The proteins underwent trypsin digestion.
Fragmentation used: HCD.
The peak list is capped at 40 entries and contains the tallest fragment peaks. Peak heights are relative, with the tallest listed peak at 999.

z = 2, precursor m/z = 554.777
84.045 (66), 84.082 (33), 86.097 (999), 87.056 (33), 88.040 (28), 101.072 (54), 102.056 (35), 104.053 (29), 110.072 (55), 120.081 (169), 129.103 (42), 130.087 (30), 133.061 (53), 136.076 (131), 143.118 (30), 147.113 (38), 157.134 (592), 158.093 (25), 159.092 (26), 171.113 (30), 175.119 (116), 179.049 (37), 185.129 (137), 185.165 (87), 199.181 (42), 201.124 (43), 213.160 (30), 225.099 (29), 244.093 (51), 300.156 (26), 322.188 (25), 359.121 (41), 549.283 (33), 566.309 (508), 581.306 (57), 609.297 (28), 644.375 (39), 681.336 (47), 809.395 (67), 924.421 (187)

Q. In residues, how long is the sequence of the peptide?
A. 9 residues long.

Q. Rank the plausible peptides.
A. AIDQDPFFR (high, 99%)

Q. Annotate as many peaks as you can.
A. imm Q-NH3 at 84.045, imm L/I at 86.097, imm D at 88.040, imm Q at 101.072, imm F at 120.081, a2 at 157.134, y1-NH3 at 158.093, y1 at 175.119, b2 at 185.129, internal-DQ at 244.093, b3 at 300.156, y2 at 322.188, internal-DQD at 359.121, y4-NH3 at 549.283, y4 at 566.309, y5 at 681.336, y6 at 809.395, y7 at 924.421

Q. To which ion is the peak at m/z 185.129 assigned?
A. The ion at m/z 185.129 is b2, corresponding to the first 2 residues (AI), charge 1+.

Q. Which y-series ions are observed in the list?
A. y1, y2, y4, y5, y6 and y7.

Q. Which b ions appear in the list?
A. b2 and b3.

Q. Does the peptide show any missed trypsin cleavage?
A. Zero missed sites.